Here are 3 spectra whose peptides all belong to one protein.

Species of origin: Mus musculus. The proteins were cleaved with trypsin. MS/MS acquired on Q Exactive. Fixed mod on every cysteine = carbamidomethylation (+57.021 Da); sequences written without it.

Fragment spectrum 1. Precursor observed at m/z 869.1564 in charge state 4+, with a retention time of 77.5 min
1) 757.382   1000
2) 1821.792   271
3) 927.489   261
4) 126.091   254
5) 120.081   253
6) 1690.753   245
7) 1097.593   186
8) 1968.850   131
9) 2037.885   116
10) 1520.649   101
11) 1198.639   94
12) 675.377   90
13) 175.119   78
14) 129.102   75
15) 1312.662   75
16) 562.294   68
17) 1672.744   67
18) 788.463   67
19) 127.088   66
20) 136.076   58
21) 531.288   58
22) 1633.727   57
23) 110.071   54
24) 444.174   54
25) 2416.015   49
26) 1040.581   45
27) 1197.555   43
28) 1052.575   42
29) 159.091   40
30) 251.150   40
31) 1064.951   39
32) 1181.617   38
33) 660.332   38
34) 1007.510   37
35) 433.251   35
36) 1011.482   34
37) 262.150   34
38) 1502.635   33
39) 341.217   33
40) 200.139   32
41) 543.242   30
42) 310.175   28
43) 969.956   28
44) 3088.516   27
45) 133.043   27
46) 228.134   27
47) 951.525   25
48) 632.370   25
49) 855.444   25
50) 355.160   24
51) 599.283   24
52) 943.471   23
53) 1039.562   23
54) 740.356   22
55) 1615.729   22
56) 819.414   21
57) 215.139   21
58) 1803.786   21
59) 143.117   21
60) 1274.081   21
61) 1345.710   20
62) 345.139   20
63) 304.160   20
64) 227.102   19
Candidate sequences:
  EGSSHNWQHITDQIGMFCFTGLK(ac)PEQVER [high]
Peak assignments:
mz,ion
175.12,y1
304.16,y2
531.29,y4
660.33,y5
757.38,y6
927.49,y7
1040.58,y8
1097.59,y9
1198.64,y10
1345.71,y11
1520.65,b13
1633.73,b14
1690.75,b15
1821.79,b16
1968.85,b17
1064.95,b18++
740.36,y6-NH3
1181.62,y10-NH3
1502.64,b13-H2O
1615.73,b14-H2O
1672.74,b15-H2O
1803.79,b16-H2O
2416.02,b21-H2O
200.14,internal-QV-CO
215.14,internal-IT
227.10,internal-PE
228.13,internal-QV
251.15,internal-HI
341.22,internal-GLK(ac)
345.14,internal-TDQ
355.16,internal-PEQ
110.07,imm H
120.08,imm F
126.09,imm K(ac)-NH3
133.04,imm C(cam)
143.12,imm K(ac)
159.09,imm W

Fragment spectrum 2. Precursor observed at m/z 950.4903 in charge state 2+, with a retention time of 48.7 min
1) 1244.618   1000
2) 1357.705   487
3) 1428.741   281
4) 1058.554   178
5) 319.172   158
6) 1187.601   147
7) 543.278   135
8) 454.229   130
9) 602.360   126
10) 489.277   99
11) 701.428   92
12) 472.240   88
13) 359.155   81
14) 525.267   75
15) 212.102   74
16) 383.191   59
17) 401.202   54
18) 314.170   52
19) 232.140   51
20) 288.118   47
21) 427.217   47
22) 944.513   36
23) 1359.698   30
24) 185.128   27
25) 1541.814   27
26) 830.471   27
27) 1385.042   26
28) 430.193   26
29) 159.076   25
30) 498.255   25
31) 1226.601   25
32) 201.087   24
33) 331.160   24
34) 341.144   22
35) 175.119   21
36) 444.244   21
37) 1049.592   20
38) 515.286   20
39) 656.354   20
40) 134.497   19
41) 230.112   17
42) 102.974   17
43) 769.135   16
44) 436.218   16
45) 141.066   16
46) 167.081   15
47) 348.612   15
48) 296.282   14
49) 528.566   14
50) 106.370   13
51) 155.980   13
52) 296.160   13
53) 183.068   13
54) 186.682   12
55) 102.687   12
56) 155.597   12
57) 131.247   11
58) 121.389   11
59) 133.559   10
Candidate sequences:
  ASAELALGENNEVLK(ac)SGR [high]
Peak assignments:
mz,ion
175.12,y1
232.14,y2
319.17,y3
489.28,y4
602.36,y5
701.43,y6
830.47,y7
944.51,y8
1058.55,y9
1187.60,y10
1244.62,y11
1357.71,y12
1428.74,y13
1541.81,y14
159.08,b2
230.11,b3
359.16,b4
472.24,b5
543.28,b6
656.35,b7
1226.60,y11-H2O
141.07,b2-H2O
212.10,b3-H2O
341.14,b4-H2O
454.23,b5-H2O
525.27,b6-H2O
331.16,a4
444.24,a5
185.13,internal-LA
201.09,internal-AE
288.12,internal-SAE
296.16,internal-AEL-H2O
314.17,internal-AEL
401.20,internal-SAEL

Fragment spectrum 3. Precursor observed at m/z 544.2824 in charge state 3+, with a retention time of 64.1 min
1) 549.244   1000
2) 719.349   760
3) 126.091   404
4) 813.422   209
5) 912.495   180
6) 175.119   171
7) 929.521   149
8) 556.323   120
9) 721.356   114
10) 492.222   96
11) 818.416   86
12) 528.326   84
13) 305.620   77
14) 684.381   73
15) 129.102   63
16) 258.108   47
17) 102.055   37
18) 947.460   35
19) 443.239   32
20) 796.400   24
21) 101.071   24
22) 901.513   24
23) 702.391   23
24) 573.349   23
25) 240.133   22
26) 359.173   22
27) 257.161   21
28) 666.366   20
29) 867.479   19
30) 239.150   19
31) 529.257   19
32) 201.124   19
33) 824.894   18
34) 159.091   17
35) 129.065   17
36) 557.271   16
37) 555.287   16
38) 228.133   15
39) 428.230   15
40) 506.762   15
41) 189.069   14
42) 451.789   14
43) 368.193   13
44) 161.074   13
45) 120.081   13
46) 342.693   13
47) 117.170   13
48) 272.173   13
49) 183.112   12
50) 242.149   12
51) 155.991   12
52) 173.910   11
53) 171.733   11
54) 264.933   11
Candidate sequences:
  KQWLQEVK(ac)GMADR [high]
Peak assignments:
mz,ion
175.12,y1
492.22,y4
549.24,y5
719.35,y6
818.42,y7
947.46,y8
257.16,b2
443.24,b3
556.32,b4
684.38,b5
342.69,b5++
813.42,b6
912.50,b7
529.26,y9-H2O++
239.15,b2-H2O
240.13,b2-NH3
120.08,b2-H2O++
666.37,b5-H2O
796.40,b6-NH3
528.33,a4
161.07,internal-GM-CO
189.07,internal-GM
228.13,internal-K(ac)G
242.15,internal-LQ
258.11,internal-QE
359.17,internal-K(ac)GM
428.23,internal-QWL
557.27,internal-WLQE
101.07,imm Q
102.06,imm E
126.09,imm K(ac)-NH3
159.09,imm W

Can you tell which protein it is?
Aspartate aminotransferase, mitochondrial (Got2, P05202).

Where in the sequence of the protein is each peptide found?
ASAELALGENNEVLKSGR (108-125), KQWLQEVKGMADR (338-350), EGSSHNWQHITDQIGMFCFTGLKPEQVER (365-393).

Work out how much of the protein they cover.
60 of 430 residues (14%).